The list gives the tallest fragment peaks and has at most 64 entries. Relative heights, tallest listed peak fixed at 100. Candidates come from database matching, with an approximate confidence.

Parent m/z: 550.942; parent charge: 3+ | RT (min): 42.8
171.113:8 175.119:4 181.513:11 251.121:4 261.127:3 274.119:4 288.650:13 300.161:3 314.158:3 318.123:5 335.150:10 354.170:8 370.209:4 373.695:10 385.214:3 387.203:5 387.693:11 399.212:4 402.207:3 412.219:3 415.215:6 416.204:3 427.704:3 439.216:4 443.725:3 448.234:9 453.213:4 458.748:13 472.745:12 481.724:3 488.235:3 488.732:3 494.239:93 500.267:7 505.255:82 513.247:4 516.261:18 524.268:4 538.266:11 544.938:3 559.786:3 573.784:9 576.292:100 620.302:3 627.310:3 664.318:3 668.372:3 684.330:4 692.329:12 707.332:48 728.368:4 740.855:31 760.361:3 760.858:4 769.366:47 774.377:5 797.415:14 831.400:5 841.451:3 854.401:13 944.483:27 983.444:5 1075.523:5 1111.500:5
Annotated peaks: 175.119 is y(1) | 335.150 is y(2) | 448.234 is y(3) | 505.255 is y(4) | 576.292 is y(5) | 288.650 is y(5)++ | 707.332 is y(6) | 354.170 is y(6)++ | 854.401 is y(7) | 427.704 is y(7)++ | 983.444 is y(8) | 1111.500 is y(9) | 620.302 is y(10)++ | 692.329 is y(12)++ | 740.855 is y(13)++ | 494.239 is y(13)+++ | 769.366 is y(14)++ | 513.247 is y(14)+++ | 171.113 is b(2) | 412.219 is b(5) | 668.372 is b(7) | 797.415 is b(8) | 399.212 is b(8)++ | 944.483 is b(9) | 472.745 is b(9)++ | 1075.523 is b(10) | 538.266 is b(10)++ | 573.784 is b(11)++ | 318.123 is y(2)-NH3 | 760.361 is y(14)-H2O++ | 760.858 is y(14)-NH3++ | 544.938 is precursor-H2O+++ | 370.209 is int. PGSK | 627.310 is int. PGSKQE
Candidate: LGPGSKQEFMAGLC[+57.0215]R
P(correct): 0.99
Modified residues: carbamidomethylation on C14
Theoretical neutral mass: 1649.8018 Da
Backbone bonds with an ion: 13 of 14
Neutral mass: 1649.804 Da
Residues whose order the peaks leave open: G4-S5

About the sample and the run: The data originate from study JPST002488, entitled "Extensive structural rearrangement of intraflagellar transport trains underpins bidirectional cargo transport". The specimen is from Chlamydomonas reinhardtii. The sample: strain: CC-4422 (dhc1b-3, mt+); genotype: dhc1b-3 temperature-sensitive dynein-2 heavy chain mutant; material: cilia; treatment: 34 °C for 10 hours, in situ DSSO cross-linking; medium: Tris-acetate-phosphate (TAP); extract: DSSO cross-linked peptides, size exclusion chromatography fraction; fraction: SEC B12. The digestion used trypsin. The spectra were recorded on Orbitrap Eclipse.